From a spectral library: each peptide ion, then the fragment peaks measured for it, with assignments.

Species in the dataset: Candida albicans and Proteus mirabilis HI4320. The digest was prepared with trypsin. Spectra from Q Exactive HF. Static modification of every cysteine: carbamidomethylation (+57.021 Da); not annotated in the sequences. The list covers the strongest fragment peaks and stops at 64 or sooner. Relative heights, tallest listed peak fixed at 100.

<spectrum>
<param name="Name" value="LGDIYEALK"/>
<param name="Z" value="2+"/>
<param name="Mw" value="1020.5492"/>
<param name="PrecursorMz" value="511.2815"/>
<mzs>120.081 129.103 130.087 136.076 143.082 143.118 147.113 157.134 159.077 171.113 171.149 173.129 175.120 183.113 185.165 187.072 191.085 197.129 199.145 201.089 201.124 204.134 214.156 215.138 225.159 228.136 229.120 242.151 243.133 249.161 260.196 265.119 271.177 274.190 277.155 285.156 286.140 293.114 299.171 302.840 331.235 353.222 364.151 398.240 406.194 442.263 460.277 465.160 477.235 521.233 550.252 564.278 578.250 592.263 611.280 621.290 623.339 642.325 649.282 724.364 755.400 823.436 851.452 908.472</mzs>
<intensities>34 56 45 98 69 39 75 28 12 57 25 14 34 22 22 17 35 30 22 12 96 17 14 12 13 17 19 13 12 17 45 25 18 12 18 23 100 80 31 22 81 12 86 13 17 13 42 14 19 18 16 13 15 18 13 15 59 12 16 19 14 21 23 44</intensities>
<ann>"" "y1-18" "y1-17" "imm. Y" "" "a2" "y1" "" "" "b2" "" "" "" "" "" "" "" "" "" "" "" "" "" "" "" "" "" "" "" "" "y2" "" "" "" "" "" "b3" "" "" "" "y3" "" "internal YEA" "" "internal IYE" "y4-18" "y4" "" "internal IYEA" "" "" "" "" "" "" "" "y5" "" "" "" "" "" "y7" "y8"</ann>
</spectrum>
Certainty: 0.99

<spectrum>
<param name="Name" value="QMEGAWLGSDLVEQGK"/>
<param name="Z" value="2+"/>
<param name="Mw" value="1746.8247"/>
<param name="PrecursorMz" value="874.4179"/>
<mzs>129.067 129.102 136.076 147.113 159.092 167.082 175.119 184.108 186.087 186.124 187.071 204.135 209.784 213.161 214.100 215.085 218.738 229.117 232.112 242.095 243.080 246.156 260.109 261.088 272.175 278.113 279.120 299.169 314.183 315.168 332.194 337.186 354.217 370.207 371.140 372.122 373.171 389.149 407.156 413.214 426.196 429.147 430.242 430.642 443.228 461.236 499.194 500.182 543.330 560.303 657.365 673.387 786.407 798.362 899.490 932.471 966.960 1007.395 1045.545 1055.570 1170.579 1253.636 1268.702 1269.687</mzs>
<intensities>9 27 30 9 32 66 28 30 10 13 16 26 9 9 18 17 12 12 14 12 38 14 12 9 11 17 8 19 13 12 26 10 9 11 16 15 13 10 13 14 8 47 100 8 23 42 13 25 9 23 26 23 33 9 38 42 9 9 24 34 16 12 14 25</intensities>
<ann>"" "y1-18" "" "y1" "imm. W" "" "" "" "" "y2-18" "" "y2" "" "" "" "" "" "" "a2" "b2-18" "b2-17" "" "b2" "" "" "" "" "" "y3-18" "y3-17" "y3" "" "" "" "b3-18" "b3-17" "internal LGSD" "b3" "" "" "" "b4-17" "" "" "y4-18" "y4" "b5-18" "b5-17" "" "y5" "" "y6" "" "b7-18" "" "y9" "" "" "y10" "" "" "" "" ""</ann>
</spectrum>
Certainty: 0.99